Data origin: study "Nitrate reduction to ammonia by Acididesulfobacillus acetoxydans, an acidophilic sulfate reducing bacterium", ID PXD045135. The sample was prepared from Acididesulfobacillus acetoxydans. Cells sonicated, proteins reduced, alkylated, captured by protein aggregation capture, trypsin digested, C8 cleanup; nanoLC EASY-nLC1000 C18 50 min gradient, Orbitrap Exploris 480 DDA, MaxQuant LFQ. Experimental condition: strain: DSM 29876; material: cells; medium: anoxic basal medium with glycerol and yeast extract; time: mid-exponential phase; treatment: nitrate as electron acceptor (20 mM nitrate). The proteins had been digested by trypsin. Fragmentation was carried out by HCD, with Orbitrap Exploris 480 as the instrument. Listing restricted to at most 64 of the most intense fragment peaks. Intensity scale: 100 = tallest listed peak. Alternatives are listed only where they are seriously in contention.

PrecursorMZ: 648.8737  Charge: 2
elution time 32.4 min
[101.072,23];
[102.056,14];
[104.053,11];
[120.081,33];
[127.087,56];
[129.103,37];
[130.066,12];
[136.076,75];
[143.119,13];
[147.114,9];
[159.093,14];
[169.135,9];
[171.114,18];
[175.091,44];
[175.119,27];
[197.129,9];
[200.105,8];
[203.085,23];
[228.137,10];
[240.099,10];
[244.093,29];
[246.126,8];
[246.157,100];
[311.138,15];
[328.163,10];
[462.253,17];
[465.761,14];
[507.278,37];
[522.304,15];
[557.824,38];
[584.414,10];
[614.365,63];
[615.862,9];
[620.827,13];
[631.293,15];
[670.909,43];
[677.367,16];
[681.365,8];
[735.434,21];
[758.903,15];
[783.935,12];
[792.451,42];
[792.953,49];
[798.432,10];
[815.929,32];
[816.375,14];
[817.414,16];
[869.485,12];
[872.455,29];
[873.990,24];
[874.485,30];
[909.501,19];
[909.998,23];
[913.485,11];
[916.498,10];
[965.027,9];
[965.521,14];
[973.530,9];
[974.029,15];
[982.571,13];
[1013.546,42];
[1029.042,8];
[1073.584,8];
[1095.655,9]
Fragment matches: 147.114 [y1], 916.498 [y7], 1013.546 [y8], 507.278 [y8++], 171.114 [b2], 129.103 [y1-H2O], 143.119 [a2], 101.072 [imm. Q], 102.056 [imm. E], 159.093 [imm. W]
Potential peptides: {"GLLPVQNELWK": 0.90}
Elemental formula: C61H97N15O16
Mass error: +7.0 ppm
Share of listed intensity explained: 15%
Protein: CobQ/CobB/MinD/ParA nucleotide binding domain protein (DEACI_4121, A0A8S0W5M2)
Species: Acididesulfobacillus acetoxydans